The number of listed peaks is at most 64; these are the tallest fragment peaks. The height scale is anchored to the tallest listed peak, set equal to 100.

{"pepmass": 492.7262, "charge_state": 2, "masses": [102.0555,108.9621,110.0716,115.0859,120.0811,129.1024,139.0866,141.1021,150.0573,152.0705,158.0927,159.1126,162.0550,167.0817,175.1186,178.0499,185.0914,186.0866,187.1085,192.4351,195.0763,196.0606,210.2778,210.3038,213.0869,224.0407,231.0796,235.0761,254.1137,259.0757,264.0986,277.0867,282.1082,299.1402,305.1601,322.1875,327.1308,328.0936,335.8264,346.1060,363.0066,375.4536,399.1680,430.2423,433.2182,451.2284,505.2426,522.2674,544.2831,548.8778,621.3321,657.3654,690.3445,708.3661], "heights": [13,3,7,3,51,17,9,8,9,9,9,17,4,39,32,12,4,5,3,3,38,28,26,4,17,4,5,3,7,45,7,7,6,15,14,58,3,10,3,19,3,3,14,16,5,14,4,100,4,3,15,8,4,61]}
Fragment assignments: 175.1186 y1 +R, 322.1875 y2 +F, 451.2284 y3 +E, 522.2674 y4 +A, 621.3321 y5 +V, 708.3661 y6 +S, 277.0867 b2 +EM[Oxidation], 158.0927 y1-NH3, 305.1601 y2-NH3, 433.2182 y3-H2O, 505.2426 y4-NH3, 690.3445 y6-H2O, 213.0869 b2-CH4SO, 259.0757 b2-H2O, 346.1060 b3-H2O, 102.0555 a1, 159.1126 int(SV-CO), 187.1085 int(SV), 235.0761 int(M[Oxidation]S), 120.0811 imm F
Match: EM[Oxidation]SVAEFR
Confidence: high, 99%
PTMs: oxidation on M2
Theoretical neutral mass: 983.4382 Da
Precursor mass error: -0.4 ppm
Share of listed intensity explained: 59%
Organism: Bacillus subtilis
Measured neutral mass: 983.438 Da
Residues whose order the peaks leave open: E1-M2

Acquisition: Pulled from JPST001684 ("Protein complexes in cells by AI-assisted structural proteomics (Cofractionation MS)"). The biological source of the sample is Bacillus subtilis subsp. subtilis str. 168. Recorded for this sample: strain: 168. The digest was prepared with trypsin. Which instrument? Q Exactive.